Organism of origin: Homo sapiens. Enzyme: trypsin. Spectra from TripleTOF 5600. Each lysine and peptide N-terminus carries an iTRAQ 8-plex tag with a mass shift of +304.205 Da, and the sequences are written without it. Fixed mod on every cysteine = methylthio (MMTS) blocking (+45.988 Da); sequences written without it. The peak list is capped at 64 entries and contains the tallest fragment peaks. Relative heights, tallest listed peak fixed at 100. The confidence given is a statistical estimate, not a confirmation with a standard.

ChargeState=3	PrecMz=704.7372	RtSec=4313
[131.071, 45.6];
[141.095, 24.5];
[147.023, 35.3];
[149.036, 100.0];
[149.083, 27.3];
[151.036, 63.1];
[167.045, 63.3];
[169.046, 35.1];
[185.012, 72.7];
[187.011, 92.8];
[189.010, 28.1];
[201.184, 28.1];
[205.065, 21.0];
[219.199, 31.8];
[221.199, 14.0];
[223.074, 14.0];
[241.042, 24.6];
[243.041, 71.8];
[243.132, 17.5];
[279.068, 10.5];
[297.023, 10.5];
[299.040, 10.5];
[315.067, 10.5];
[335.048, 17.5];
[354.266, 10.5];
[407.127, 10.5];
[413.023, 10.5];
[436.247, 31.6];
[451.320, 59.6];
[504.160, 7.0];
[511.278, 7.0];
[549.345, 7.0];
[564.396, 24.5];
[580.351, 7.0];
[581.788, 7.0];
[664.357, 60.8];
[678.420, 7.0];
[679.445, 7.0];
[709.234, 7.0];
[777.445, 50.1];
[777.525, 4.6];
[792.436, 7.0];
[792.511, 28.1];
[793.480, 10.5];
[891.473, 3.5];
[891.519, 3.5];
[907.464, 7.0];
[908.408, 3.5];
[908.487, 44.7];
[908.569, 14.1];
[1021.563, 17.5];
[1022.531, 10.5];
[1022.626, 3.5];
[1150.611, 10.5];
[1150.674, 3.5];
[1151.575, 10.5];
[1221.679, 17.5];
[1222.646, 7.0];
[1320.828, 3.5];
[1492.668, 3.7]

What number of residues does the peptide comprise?
The peptide has 13 residues.

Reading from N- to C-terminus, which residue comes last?
K (lysine).

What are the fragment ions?
  451.320 y1
  564.396 y2
  436.247 b1
  549.345 b2
  664.357 b3
  777.445 b4
  908.487 b5
  1021.563 b6
  1150.611 b7

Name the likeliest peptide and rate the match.
1) MLDLMLEAVNNIK (very high)

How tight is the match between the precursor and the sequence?
Theoretical m/z = 704.7387, thus error = -2.2 ppm.